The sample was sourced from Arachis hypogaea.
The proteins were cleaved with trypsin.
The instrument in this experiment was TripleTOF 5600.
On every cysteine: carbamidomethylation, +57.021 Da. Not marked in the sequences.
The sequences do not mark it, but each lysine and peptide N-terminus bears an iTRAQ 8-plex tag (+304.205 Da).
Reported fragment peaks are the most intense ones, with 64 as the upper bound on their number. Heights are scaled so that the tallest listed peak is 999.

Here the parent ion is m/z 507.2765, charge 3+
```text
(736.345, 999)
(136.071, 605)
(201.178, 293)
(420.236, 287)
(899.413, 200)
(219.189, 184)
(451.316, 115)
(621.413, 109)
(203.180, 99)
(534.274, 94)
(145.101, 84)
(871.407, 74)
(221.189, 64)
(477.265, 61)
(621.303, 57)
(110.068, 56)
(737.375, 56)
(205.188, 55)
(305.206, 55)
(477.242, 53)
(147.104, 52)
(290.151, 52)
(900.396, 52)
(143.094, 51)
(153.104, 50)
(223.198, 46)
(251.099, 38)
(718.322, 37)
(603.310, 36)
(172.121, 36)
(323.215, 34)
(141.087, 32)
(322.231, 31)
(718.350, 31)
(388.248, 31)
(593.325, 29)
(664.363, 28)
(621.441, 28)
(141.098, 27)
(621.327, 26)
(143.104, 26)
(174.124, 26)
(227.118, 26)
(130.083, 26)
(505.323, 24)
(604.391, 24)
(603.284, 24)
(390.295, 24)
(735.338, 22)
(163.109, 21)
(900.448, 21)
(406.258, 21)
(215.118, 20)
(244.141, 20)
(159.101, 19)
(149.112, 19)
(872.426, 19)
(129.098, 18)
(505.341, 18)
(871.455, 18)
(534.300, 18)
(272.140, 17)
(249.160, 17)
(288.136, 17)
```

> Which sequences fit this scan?
DGGSDYLGK (secure, 99%)

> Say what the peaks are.
420.236 is b1+ | 451.316 is y1+ | 477.265 is b2+ | 534.274 is b3+ | 603.310 is b4-H2O+ | 604.391 is y3-NH3+ | 621.303 is b4+ | 621.413 is y3+ | 718.322 is b5-H2O+ | 736.345 is b5+ | 871.407 is a6+ | 899.413 is b6+

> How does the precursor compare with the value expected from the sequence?
Referenced to the computed m/z of 507.2786, the error is -4.1 ppm.

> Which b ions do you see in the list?
b1, b2, b3, b4, b5 and b6.

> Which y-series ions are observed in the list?
y1 and y3.